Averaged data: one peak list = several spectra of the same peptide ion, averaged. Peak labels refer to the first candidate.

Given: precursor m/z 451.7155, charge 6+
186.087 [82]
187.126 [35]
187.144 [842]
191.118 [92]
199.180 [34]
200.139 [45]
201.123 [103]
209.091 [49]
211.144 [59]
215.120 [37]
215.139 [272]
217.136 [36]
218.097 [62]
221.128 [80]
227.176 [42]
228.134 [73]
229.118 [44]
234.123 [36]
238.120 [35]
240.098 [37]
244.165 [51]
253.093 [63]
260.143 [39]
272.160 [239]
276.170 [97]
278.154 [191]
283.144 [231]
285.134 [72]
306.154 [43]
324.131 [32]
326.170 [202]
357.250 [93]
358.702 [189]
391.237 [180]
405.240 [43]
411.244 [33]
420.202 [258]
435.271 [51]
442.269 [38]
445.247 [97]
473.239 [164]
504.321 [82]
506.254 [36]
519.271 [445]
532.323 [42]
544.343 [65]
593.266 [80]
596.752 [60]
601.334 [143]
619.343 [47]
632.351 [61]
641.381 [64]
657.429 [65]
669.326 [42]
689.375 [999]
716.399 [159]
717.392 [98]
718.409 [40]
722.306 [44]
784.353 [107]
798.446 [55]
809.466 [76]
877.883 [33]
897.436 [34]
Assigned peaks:
- y2, 278.154
- y3, 391.237
- y4, 504.321
- y5, 641.381
- y7, 809.466
- y7 2+, 405.240
- y2-H2O, 260.143
- a2, 283.144
Match: YFADHETGRYDFHQEPAHILMK
Estimated confidence: tentative

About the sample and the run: Taxon: Escherichia coli. The spectra were recorded with HCD fragmentation.